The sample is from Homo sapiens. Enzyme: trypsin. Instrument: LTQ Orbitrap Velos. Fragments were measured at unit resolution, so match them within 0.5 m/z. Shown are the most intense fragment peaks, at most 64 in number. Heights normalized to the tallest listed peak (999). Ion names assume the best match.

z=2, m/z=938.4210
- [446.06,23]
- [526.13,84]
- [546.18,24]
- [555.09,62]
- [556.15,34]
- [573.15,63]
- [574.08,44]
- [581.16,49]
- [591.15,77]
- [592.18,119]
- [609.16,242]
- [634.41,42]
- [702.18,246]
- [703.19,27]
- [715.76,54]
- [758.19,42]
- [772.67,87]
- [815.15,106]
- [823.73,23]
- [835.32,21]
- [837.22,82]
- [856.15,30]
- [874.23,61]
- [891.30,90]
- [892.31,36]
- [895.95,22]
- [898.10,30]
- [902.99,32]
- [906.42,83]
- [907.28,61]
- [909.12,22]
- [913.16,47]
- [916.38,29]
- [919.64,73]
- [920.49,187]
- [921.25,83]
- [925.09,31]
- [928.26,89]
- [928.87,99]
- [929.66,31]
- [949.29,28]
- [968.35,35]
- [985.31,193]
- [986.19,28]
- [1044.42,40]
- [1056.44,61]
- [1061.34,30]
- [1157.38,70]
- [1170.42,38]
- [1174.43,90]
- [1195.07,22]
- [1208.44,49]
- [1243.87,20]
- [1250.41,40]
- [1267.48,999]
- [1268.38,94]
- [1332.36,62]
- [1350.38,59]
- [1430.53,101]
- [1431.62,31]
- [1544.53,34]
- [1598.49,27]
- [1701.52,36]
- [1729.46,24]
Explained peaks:
- b4+, 446.06
- y4+, 555.09
- a5+, 581.16
- b5-H2O+, 591.15
- b5-NH3+, 592.18
- b5+, 609.16
- y5+, 702.18
- y5+ iso1, 703.19
- y12++, 715.76
- y13++, 772.67
- y6+, 815.15
- y14++, 837.22
- b8-NH3+, 874.23
- b8+, 891.30
- b8+ iso1, 892.31
- y7+, 928.26
- y8-NH3+, 968.35
- y8+, 985.31
- y8+ iso1, 986.19
- b10-NH3+, 1044.42
- y9+, 1056.44
- b10+, 1061.34
- b11-NH3+, 1157.38
- y10+, 1170.42
- b11+, 1174.43
- y11-NH3+, 1250.41
- y11+, 1267.48
- y11+ iso1, 1268.38
- y12+, 1430.53
- y12+ iso1, 1431.62
- y13+, 1544.53
- b14+, 1598.49
- b15+, 1701.52
Call: TTENYPNAGLIM[Oxidation]NYCR (high)
Mods: oxidation on M12 | Chemical formula: C79H122N22O27S2 | Monoisotopic mass: 1874.8291 Da | Precursor mass error: -0.9 ppm | Bond coverage: 13 of 15 | Protein: Apolipoprotein(a) (LPA, P08519) | Residues: 63-78 | Taxon: Homo sapiens